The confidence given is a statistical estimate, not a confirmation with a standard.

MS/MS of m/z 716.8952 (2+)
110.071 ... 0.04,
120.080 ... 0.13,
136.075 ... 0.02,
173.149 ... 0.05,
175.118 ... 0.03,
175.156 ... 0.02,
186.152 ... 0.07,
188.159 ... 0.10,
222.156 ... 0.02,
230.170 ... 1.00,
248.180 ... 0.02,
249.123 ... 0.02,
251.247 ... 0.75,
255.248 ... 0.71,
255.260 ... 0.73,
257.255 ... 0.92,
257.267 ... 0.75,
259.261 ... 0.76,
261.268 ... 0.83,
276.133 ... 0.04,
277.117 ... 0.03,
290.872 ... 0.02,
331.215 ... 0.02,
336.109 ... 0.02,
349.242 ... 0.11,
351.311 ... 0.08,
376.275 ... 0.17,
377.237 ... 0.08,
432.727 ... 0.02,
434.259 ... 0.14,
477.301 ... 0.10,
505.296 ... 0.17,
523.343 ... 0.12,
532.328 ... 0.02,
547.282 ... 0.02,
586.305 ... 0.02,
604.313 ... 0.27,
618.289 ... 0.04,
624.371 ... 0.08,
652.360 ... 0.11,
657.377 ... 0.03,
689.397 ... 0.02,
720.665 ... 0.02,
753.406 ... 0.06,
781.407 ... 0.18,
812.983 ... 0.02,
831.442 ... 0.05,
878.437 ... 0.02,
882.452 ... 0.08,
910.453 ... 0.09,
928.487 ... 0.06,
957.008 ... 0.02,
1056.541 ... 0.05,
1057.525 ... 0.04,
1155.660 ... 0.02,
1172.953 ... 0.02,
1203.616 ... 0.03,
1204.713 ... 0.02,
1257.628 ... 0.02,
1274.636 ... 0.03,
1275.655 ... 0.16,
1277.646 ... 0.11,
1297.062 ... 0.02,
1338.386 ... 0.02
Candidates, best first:
1. (+229.16)-FGAFEEFK(+229.16), near certain
Modifications: a TMT 6/10/11-plex tag on the N-terminus and a TMT 6/10/11-plex tag on K8
Precursor mass error: -3.2 ppm
Intensity explained: 27%
Protein: Citrate transport protein (MGAL_10B017470, A0A8B6GQ82)
Protein's organism: Mytilus galloprovincialis
Measured neutral mass: 1431.776 Da
Labelled peaks:
- 120.080: imm(F)
- 230.170: tag ion
- 349.242: a1
- 376.275: y1
- 377.237: b1
- 434.259: b2
- 477.301: a3
- 505.296: b3
- 523.343: y2
- 624.371: a4
- 652.360: b4
- 781.407: b5
- 882.452: a6
- 910.453: b6
- 928.487: y5
- 1057.525: b7

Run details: Taxonomy: Mytilus galloprovincialis. Digestion protease: trypsin. Measurements were performed with LTQ Orbitrap Elite as the instrument.